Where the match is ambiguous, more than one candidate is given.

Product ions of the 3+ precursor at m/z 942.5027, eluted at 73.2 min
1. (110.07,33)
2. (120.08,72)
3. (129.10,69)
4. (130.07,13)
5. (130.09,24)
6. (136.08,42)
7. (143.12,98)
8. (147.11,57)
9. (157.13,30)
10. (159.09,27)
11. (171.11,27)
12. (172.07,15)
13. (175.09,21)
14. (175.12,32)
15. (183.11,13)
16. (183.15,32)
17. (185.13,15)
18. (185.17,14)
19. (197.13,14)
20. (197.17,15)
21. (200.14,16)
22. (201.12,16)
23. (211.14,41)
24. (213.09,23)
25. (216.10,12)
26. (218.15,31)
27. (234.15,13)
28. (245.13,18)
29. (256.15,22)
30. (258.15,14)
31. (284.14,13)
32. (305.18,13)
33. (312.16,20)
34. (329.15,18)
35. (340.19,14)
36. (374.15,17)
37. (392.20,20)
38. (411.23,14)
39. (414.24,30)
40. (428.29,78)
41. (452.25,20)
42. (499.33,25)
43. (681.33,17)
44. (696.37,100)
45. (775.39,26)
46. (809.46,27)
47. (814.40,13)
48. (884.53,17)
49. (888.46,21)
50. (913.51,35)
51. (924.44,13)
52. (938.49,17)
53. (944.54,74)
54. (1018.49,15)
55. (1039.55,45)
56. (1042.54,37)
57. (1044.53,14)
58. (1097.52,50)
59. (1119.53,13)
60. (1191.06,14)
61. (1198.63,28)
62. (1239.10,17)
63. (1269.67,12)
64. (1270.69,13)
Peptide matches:
  KWETLLLSLGAAGSEAGVEGDEIAPLAK	90%
Modifications: none | Chemical formula: C126H205N31O42 | Bonds covered: 9 of 27 | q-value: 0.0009 | Order taken from the database: K1-L7, S8-E15, G17-V18, G20-I23, P25-L26
Annotated peaks: 147.11 y1+ +K, 218.15 y2+ +A, 428.29 y4+ +PL, 499.33 y5+ +A, 913.51 y9+, 1042.54 y10+ +E, 1198.63 y12+ +GV, 1269.67 y13+ +A, 884.53 b7+, 129.10 y1-H2O+, 130.09 y1-NH3+, 200.14 y2-H2O+, 201.12 y2-NH3+, 216.10 int. AGS, 258.15 int. SLG, 411.23 int. EIAP, 159.09 immonium W

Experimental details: The protease used was trypsin. Fragmentation: HCD.